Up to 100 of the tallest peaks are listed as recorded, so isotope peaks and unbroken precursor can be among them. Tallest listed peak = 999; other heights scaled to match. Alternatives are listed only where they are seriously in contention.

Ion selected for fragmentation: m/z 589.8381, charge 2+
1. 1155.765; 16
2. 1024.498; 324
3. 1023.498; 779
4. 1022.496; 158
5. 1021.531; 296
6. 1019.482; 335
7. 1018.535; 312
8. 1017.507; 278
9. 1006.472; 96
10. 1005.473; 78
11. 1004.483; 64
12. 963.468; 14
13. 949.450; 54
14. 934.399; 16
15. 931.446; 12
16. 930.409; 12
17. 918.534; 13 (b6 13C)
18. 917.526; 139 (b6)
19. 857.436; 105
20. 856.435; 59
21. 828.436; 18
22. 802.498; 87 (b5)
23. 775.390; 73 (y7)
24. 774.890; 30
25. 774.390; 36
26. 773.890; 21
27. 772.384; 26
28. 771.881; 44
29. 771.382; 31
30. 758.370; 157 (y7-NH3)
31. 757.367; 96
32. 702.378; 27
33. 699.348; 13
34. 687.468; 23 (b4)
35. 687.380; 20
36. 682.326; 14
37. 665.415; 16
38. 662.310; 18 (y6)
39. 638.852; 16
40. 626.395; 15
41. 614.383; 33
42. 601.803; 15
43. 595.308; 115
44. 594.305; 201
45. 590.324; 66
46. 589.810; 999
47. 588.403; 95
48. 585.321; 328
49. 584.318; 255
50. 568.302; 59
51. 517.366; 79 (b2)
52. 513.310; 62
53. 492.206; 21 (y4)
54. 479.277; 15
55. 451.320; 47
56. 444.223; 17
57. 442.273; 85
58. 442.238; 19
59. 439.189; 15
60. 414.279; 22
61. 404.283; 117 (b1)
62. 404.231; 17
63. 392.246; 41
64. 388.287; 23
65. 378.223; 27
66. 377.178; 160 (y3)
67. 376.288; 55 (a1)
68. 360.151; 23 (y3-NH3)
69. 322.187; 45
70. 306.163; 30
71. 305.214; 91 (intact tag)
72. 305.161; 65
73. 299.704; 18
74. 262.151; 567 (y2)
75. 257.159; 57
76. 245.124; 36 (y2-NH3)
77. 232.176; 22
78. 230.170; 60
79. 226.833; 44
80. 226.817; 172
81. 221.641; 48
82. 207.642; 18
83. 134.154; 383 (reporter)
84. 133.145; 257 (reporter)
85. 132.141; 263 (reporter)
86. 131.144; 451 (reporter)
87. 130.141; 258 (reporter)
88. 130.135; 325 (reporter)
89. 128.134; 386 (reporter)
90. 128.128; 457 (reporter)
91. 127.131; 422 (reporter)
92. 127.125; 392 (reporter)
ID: (+304.21)-VLAVDDSR
P(correct): 95%
Not ruled out: none in contention
Modifications: a TMTpro tag on the N-terminus
Share of listed intensity explained: 44%
Bonds covered: 5 of 7
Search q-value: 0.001
Observed mass: 1177.662 Da
Order taken from the database: A3-V4, S7-R8

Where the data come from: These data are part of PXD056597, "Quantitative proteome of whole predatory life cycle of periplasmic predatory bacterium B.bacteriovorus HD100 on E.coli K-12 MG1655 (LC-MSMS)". organism=Bdellovibrio bacteriovorus HD100. Experimental condition: strain: HD100 and K-12 MG1655; material: cell pellet; genotype: wild type; medium: Ca/HEPES buffer. Enzyme used for proteolysis: trypsin. The mass spectrometer was Orbitrap Fusion Lumos.